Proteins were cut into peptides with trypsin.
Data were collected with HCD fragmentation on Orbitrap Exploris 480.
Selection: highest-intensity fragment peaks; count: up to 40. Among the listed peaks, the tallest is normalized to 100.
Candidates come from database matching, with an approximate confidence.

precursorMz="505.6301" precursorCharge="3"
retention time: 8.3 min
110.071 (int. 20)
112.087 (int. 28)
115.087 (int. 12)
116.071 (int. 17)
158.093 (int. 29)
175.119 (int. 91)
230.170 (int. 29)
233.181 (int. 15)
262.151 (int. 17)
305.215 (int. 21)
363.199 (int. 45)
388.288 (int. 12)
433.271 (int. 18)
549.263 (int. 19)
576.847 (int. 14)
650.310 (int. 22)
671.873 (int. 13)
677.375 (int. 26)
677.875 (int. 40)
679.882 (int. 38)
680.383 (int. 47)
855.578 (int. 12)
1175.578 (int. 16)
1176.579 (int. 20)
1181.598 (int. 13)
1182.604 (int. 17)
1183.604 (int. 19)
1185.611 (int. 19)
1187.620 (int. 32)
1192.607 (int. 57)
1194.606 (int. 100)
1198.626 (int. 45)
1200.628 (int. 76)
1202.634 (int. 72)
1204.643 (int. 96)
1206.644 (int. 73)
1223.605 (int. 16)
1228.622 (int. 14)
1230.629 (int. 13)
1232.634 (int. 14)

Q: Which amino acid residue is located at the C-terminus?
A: Arginine, i.e. R.

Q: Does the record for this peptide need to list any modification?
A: Yes. Modification entry: a TMTpro tag on the N-terminus and a TMTpro tag on K2.

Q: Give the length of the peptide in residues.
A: A total of 8 residues.

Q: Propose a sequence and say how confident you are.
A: (+304.21)-QK(+304.21)TGETSR, 0.99

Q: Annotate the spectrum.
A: 112.087 -> R-NH3 immonium, 158.093 -> y1-NH3, 175.119 -> y1, 262.151 -> y2, 305.215 -> tag ion, 363.199 -> y3, 433.271 -> b1, 549.263 -> y5, 576.847 -> b5(2+), 650.310 -> y6

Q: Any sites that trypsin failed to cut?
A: Uncut after K2; total 1.

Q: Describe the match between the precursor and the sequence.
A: We calculate m/z 505.6309, so the error is -1.6 ppm.